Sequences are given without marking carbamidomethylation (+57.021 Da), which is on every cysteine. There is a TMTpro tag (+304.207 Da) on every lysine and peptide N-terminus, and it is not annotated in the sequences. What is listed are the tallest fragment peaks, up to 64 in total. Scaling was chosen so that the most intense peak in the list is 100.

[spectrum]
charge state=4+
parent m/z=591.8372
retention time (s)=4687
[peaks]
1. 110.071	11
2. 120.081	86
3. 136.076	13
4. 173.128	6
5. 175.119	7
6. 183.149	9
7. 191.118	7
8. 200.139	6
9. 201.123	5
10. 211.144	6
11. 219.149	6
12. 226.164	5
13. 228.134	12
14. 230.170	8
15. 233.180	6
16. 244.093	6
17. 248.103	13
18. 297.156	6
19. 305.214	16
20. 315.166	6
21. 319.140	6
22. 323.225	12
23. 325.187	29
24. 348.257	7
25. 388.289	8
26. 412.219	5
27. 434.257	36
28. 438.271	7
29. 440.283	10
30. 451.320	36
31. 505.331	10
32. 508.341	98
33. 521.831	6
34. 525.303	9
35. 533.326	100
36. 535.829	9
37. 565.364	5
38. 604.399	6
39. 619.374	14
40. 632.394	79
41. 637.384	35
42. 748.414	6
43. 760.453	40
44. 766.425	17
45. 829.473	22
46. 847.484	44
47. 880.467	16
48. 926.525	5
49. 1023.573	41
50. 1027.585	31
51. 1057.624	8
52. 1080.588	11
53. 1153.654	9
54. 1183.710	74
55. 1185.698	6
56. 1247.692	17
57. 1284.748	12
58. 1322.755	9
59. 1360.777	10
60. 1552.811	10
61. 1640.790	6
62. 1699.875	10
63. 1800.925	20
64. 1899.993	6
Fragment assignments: y1 +K 451.32, y1 2+ 226.16, y2 +G 508.34, y3 +E 637.38, y4 +E 766.43, y5 +N 880.47, y7 +SL 1080.59, b1 +E 434.26, b2 +V 533.33, b3 +V 632.39, b4 +Q 760.45, b5 +S 847.48, b7 +PL 1057.62, b9 +NI 1284.75, y3-H2O 619.37, y4-H2O 748.41, b5-H2O 829.47, b6-H2O 926.53, b8-H2O 1153.65, a2 505.33, a3 604.40, int(IS-CO) 173.13, int(PL-CO) 183.15, int(VQ-CO) 200.14, int(IS) 201.12, int(PL) 211.14, int(VQ) 228.13, int(NE) 244.09, int(VQS-H2O) 297.16, int(VQS) 315.17, int(PLN) 325.19, int(VQSP) 412.22, int(PLNI) 438.27, int(PLNIS) 525.30, tag ion 305.21
Top candidate: EVVQSPLNISLNEEGK, probability 0.99
Mods: only the fixed ones | Share of listed intensity explained: 62% | Bonds covered: 12 of 15 | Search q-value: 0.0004 | Species: Rattus norvegicus | Stretches of unproven order: P6-L7, N8-I9, S10-L11

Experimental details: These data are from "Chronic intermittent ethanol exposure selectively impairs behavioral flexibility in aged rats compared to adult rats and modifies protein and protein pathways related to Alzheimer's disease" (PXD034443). The sample derives from Rattus norvegicus. Digestion was done with trypsin. MS/MS acquired on Q Exactive HF.